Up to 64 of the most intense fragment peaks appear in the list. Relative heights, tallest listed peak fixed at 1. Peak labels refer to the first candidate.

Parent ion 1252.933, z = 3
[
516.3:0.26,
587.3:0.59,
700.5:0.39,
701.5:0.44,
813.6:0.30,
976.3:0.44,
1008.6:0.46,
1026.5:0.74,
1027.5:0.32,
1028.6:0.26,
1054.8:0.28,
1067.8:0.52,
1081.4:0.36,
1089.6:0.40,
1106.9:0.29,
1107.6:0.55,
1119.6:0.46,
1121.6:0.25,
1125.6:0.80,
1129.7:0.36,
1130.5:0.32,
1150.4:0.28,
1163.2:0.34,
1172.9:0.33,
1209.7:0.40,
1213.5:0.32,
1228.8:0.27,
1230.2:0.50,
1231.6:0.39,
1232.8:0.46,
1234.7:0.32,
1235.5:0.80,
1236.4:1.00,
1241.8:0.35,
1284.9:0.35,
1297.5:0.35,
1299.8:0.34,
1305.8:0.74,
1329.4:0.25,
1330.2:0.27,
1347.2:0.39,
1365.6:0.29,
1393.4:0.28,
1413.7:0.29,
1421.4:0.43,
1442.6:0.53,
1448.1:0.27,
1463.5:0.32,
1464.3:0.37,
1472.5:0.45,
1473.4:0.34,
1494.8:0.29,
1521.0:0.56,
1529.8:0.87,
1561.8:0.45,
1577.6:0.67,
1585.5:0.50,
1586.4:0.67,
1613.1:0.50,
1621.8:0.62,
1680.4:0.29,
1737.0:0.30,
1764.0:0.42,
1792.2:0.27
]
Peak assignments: no assignments
Suggested sequence: no reliable match
Observed mass: 3755.777 Da

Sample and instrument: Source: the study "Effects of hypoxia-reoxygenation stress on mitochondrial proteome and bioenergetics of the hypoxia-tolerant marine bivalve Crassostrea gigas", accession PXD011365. Taxon: Magallana gigas. Conditions of this sample: material: gill mitochondria; extract: phosphoprotein-enriched mitochondrial proteins. The proteins had been digested by trypsin. Fragments were measured at unit resolution, so match them within 0.5 m/z.